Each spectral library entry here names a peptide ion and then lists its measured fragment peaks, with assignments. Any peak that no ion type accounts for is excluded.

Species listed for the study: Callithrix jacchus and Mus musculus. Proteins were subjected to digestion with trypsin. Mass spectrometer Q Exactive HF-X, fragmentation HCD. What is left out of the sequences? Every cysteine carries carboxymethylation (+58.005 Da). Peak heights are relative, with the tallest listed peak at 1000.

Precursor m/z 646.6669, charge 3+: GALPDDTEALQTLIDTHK
m/z=147.113 int=311 assignment=y1+;
m/z=242.150 int=430 assignment=b3+;
m/z=284.170 int=358 assignment=y2+;
m/z=328.114 int=802 assignment=internal PDD;
m/z=385.217 int=519 assignment=y3+;
m/z=429.160 int=320 assignment=internal PDDT;
m/z=500.244 int=612 assignment=y4+;
m/z=558.201 int=411 assignment=internal PDDTE;
m/z=613.329 int=736 assignment=y5+;
m/z=629.240 int=837 assignment=internal PDDTEA;
m/z=726.415 int=458 assignment=y6+;
m/z=827.461 int=1000 assignment=y7+;
m/z=938.489 int=393 assignment=y8-NH3+;
m/z=955.514 int=288 assignment=y8+;
m/z=1068.596 int=263 assignment=y9+;
m/z=1139.634 int=328 assignment=y10+
Confidence: 0.99

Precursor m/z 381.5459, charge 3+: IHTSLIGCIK
m/z=84.081 int=146 assignment=imm(K-NH3);
m/z=86.097 int=1000 assignment=imm(L/I);
m/z=110.071 int=132 assignment=imm(H);
m/z=129.102 int=101 assignment=y1-H2O+;
m/z=130.086 int=66 assignment=y1-NH3+;
m/z=147.112 int=151 assignment=y1+;
m/z=219.043 int=47 assignment=internal GC;
m/z=251.149 int=115 assignment=b2+;
m/z=260.196 int=63 assignment=y2+;
m/z=439.230 int=48 assignment=b4+;
m/z=478.231 int=228 assignment=y4+;
m/z=534.303 int=68 assignment=b5-H2O+;
m/z=552.311 int=52 assignment=b5+;
m/z=591.316 int=56 assignment=y5+
Confidence: 0.99